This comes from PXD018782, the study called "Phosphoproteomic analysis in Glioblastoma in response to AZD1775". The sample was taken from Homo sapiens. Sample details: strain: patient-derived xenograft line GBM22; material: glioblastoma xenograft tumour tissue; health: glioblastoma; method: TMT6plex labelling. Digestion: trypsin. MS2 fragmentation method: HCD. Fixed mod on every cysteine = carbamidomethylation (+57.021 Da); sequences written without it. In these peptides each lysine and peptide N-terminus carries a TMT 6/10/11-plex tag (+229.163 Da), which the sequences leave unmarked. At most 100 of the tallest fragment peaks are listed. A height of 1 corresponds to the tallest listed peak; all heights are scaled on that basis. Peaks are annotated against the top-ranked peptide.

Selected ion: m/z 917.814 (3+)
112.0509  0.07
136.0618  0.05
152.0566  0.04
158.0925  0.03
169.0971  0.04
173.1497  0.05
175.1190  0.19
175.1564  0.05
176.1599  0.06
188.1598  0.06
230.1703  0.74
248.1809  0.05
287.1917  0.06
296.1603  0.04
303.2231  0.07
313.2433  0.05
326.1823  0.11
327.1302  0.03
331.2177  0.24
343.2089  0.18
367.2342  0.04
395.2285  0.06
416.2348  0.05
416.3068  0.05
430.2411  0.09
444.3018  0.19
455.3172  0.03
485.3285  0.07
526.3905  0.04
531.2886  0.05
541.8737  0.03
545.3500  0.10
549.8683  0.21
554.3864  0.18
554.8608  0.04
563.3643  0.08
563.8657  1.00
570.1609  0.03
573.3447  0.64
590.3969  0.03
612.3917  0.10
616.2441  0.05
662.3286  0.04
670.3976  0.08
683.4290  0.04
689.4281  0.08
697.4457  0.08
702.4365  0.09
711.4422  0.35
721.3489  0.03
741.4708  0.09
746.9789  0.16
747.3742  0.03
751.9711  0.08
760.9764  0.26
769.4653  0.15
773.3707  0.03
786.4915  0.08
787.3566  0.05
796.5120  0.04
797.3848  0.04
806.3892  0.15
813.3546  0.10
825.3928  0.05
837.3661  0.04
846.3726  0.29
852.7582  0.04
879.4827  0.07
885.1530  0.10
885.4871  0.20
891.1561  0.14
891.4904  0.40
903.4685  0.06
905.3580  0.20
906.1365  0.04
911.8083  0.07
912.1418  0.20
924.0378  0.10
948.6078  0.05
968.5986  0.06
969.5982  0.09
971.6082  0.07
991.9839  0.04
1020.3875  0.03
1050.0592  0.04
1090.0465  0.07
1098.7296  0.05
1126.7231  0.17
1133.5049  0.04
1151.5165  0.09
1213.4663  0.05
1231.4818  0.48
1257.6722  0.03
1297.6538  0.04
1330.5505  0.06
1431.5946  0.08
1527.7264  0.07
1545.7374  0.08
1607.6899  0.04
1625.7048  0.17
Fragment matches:
175.1190 y1 +R
343.2089 y3 +PA
430.2411 y4 +S
531.2886 y5 +T
662.3286 y6 +M
905.3580 y7 +Y[Phospho]
1020.3875 y8 +D
1231.4818 y10 +PN
616.2441 y10 2+
1330.5505 y11 +V
1431.5946 y12 +T
1625.7048 y14 +PP
813.3546 y14 2+
991.9839 y15 2+ +K
1090.0465 y17 2+ +PV
331.2177 b1 +T
444.3018 b2 +L
573.3447 b3 +E
670.3976 b4 +P
769.4653 b5 +V
1126.7231 b6 +K
563.8657 b6 2+
612.3917 b7 2+ +P
711.4422 b9 2+ +PT
760.9764 b10 2+ +V
924.0378 b13 2+ +PND
158.0925 y1-NH3
326.1823 y3-NH3
1213.4663 y10-H2O
1607.6899 y14-H2O
554.8608 b6-H2O 2+
702.4365 b9-H2O 2+
751.9711 b10-H2O 2+
303.2231 a1
416.3068 a2
545.3500 a3
741.4708 a5
1098.7296 a6
885.1530 precursor-H3PO4 3+
911.8083 precursor-H2O 3+
912.1418 precursor-NH3 3+
169.0971 int(PA)
296.1603 int(PPT)
327.1302 int(PND)
395.2285 int(PPTV)
455.3172 int(KP)
554.3864 int(PVK)
570.1609 int(PNDY[Phospho])
683.4290 int(EPVK)
230.1703 cleaved tag
885.4871 precursor-H3PO4 3+ 13C
What it could be: {"TLEPVKPPTVPNDY[Phospho]MTSPAR": "very strong, 99%"}
Formula: C114[13C]8H198N27[15N]2O38PS
Monoisotopic mass: 2750.4120 Da
Matched intensity: 68%
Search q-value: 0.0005
From protein: Abl interactor 1 (ABI1, Q8IZP0)
Measured neutral mass: 2750.420 Da